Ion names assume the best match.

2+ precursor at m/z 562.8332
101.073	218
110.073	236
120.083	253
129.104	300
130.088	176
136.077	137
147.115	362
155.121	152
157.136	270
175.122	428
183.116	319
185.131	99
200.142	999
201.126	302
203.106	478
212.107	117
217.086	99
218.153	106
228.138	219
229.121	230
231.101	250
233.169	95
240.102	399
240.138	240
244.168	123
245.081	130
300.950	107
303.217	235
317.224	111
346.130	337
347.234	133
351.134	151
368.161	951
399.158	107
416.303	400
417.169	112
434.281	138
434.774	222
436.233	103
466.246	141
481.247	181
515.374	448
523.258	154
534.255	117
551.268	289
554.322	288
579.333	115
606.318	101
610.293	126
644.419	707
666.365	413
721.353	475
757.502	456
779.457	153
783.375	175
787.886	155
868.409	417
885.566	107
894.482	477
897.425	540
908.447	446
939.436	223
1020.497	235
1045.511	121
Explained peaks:
y1	175.122
y2	303.217
y3	416.303
y4	515.374
y5	644.419
y6	757.502
y7	885.566
b2	240.102
b3	368.161
b4	481.247
b5	610.293
y7-H2O++	434.281
y7-NH3++	434.774
b3-NH3	351.134
a2	212.107
p-NH3++	554.322
Imm-Q	101.073
Interpretation: [-18.0106]-EQQLEVIKR - 75%
Precursor neutral mass: 1123.652 Da

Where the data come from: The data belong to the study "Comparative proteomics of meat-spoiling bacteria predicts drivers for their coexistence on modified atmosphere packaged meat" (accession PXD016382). The sample: material: bacterial cells; medium: meat simulation medium; time: exponential growth phase. The protease used was trypsin. Instrument: Q Exactive HF-X, HCD.